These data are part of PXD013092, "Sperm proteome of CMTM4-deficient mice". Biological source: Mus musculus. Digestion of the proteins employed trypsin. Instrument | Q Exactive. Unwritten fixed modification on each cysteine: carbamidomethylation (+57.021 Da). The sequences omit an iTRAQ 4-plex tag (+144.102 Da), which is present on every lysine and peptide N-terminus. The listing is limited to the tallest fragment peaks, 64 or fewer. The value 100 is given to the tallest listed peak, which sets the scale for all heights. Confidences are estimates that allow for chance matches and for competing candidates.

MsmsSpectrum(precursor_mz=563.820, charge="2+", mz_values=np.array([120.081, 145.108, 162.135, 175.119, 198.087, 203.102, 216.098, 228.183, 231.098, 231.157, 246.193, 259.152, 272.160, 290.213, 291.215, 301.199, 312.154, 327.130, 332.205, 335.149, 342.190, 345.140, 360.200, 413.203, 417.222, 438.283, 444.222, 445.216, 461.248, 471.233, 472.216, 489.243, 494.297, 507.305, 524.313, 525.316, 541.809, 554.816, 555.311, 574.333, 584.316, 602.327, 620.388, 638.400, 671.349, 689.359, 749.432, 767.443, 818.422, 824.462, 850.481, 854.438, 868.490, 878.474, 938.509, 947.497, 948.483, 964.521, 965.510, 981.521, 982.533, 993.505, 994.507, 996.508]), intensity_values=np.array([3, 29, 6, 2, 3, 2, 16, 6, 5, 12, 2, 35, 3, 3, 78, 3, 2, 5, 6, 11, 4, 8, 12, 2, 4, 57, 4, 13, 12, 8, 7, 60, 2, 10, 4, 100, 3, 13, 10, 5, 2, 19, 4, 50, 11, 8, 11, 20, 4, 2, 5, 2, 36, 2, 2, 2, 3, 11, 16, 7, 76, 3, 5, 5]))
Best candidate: NTEISFK
Certainty: high, 99%
Explained intensity: 73%; Neutral mass: 1125.625 Da
Annotation:
y(1)	291.215
y(2)	438.283
y(3)	525.316
y(4)	638.400
y(5)	767.443
y(6)	868.490
b(1)	259.152
b(2)	360.200
b(3)	489.243
b(4)	602.327
b(5)	689.359
y(3)-18	507.305
y(4)-18	620.388
y(5)-18	749.432
y(6)-18	850.481
b(2)-18	342.190
b(3)-18	471.233
b(3)-17	472.216
b(4)-18	584.316
b(5)-18	671.349
b(6)-18	818.422
a(1)	231.157
a(2)	332.205
a(3)	461.248
a(4)	574.333
parent-18^2	554.816
parent-17^2	555.311
int(TE-28)	203.102
int(TE)	231.098
immonium F	120.081
cleaved tag	145.108